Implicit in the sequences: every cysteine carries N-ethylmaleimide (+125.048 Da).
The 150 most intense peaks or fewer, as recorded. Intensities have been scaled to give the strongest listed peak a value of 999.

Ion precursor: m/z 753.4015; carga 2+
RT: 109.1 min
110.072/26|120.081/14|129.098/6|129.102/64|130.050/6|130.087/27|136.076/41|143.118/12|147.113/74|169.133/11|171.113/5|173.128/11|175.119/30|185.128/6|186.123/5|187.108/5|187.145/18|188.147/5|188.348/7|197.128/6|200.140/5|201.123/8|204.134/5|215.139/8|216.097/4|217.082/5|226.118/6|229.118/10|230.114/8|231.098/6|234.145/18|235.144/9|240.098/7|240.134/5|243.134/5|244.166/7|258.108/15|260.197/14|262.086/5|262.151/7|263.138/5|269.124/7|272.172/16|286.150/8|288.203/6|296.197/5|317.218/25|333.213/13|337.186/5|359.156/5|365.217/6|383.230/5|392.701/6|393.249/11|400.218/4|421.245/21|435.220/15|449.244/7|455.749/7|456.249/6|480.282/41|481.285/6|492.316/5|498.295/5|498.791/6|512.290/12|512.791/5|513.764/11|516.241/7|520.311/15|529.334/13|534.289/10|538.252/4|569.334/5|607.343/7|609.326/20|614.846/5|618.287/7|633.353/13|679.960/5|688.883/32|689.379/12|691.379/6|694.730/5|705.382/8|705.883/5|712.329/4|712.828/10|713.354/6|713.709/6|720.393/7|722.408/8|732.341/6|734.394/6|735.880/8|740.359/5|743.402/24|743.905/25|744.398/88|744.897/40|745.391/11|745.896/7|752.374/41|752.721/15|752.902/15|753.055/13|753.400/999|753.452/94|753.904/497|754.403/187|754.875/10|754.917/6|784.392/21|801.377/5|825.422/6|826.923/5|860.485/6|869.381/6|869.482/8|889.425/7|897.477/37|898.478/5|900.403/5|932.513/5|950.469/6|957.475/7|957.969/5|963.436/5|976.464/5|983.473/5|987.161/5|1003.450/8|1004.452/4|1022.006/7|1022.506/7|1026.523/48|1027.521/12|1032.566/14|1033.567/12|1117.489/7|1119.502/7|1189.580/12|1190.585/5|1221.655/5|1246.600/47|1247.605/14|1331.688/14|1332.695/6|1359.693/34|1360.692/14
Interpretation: ERGEQLAIEYGIK (prob. 99%)
Calculated monoisotopic mass: 1504.7886 Da
Mass error: -0.1 ppm
Explained intensity: 72%
Bond coverage: 9 of 12
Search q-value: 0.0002
Assignments: {"129.102": "y1-H2O+", "130.087": "y1-NH3+", "136.076": "Imm-Y", "143.118": "int. GI-CO", "147.113": "y1+", "171.113": "int. GI", "185.128": "int. LA", "215.139": "int. IE-CO", "230.114": "int. EQ-CO", "240.098": "int. EQ-H2O", "243.134": "int. IE", "258.108": "int. EQ", "260.197": "y2+", "269.124": "b2-NH3+", "286.150": "b2+", "317.218": "y3+", "392.701": "b7++", "449.244": "b8++", "480.282": "y4+", "481.285": "y4+ isotope", "513.764": "b9++", "609.326": "y5+", "688.883": "y12++", "689.379": "y12++ isotope", "705.382": "y6-NH3+", "713.354": "b6+", "722.408": "y6+", "744.398": "parent-H2O++", "744.897": "parent-H2O++ isotope", "753.400": "parent++", "753.904": "parent++ isotope", "754.403": "parent++ 2nd isotope", "784.392": "b7+", "869.482": "a8+", "897.477": "b8+", "898.478": "b8+ isotope", "1026.523": "b9+", "1027.521": "b9+ isotope", "1189.580": "b10+", "1190.585": "b10+ isotope", "1246.600": "b11+", "1247.605": "b11+ isotope", "1331.688": "a12+", "1332.695": "a12+ isotope", "1359.693": "b12+", "1360.692": "b12+ isotope"}

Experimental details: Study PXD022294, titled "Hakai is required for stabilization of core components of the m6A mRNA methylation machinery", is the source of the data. Sample organism: Drosophila melanogaster. Sample conditions: strain: S2R+; material: cells; genotype: control knockdown (lacZ dsRNA). For digestion, trypsin was used. Tandem mass spectra were obtained on Q Exactive Plus by means of HCD fragmentation.